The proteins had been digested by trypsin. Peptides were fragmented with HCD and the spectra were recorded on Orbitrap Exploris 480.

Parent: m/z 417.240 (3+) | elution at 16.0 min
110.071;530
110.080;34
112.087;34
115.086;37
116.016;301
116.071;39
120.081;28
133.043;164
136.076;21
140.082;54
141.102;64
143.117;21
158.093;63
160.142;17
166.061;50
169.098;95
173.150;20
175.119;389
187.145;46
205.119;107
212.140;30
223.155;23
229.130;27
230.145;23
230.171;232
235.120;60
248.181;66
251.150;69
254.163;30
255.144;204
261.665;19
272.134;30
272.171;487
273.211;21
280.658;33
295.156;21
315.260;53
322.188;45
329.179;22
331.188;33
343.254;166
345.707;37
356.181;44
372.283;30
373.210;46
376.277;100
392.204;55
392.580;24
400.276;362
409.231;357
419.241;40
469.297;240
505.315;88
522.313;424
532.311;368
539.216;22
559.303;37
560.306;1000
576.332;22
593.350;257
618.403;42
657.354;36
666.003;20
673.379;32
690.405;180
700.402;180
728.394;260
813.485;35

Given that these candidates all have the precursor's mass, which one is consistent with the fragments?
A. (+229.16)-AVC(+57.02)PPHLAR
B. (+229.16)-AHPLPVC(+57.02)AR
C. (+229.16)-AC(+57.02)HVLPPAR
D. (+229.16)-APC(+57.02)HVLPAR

A = (+229.16)-AVC(+57.02)PPHLAR. b and y ions matched: 7 for A, 1 for B, 1 for C and 1 for D.

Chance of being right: 0.90
Peak assignments: {"110.07": "immonium H", "112.09": "immonium R-NH3", "133.04": "immonium C(cam)", "158.09": "y1-NH3", "175.12": "y1", "223.16": "HL-CO internal", "229.13": "y2-NH3", "230.17": "intact tag", "235.12": "PH internal", "251.15": "HL internal", "273.21": "a1", "322.19": "HLA internal", "345.71": "y6^2+", "372.28": "a2", "400.28": "b2", "419.24": "PHLA internal", "532.31": "a3", "560.31": "b3", "576.33": "y5-NH3", "593.35": "y5", "657.35": "b4", "673.38": "y6-NH3", "690.41": "y6"}